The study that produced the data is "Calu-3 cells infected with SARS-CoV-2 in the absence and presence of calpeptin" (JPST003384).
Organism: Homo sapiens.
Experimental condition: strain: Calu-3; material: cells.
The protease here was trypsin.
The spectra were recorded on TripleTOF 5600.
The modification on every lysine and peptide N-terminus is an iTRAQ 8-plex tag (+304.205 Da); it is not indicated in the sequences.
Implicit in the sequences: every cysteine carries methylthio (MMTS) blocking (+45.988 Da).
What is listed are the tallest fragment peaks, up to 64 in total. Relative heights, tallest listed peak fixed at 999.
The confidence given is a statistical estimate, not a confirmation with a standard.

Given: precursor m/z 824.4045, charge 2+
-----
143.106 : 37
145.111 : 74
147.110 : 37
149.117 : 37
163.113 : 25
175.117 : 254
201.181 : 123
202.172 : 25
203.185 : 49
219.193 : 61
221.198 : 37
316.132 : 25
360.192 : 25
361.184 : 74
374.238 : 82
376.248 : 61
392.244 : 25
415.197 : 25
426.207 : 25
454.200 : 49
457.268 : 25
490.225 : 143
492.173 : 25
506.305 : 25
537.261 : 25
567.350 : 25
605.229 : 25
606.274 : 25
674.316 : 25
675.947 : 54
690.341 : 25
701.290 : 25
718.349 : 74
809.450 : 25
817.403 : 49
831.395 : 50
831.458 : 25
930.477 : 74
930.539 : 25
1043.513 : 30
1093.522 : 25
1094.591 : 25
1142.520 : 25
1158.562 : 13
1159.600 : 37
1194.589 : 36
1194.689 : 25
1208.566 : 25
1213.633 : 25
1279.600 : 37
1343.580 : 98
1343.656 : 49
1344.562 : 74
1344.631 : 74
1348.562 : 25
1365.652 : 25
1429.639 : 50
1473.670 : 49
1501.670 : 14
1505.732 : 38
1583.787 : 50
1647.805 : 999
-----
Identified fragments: y1 +R (175.117), y3 +AD (361.184), y4 +E (490.225), y6 +LD (718.349), y7 +V (817.403), y10 +TYL (1194.589), b1 +C (454.200), b4 +TYL (831.395), b5 +V (930.477), b7 +LD (1158.562), b10 +EAD (1473.670), a1 (426.207)
Matches:
  CTYLVLDEADR: 99%
Mass error: -0.4 ppm; Bonds covered: 6 of 10; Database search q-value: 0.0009; Observed mass: 1646.794 Da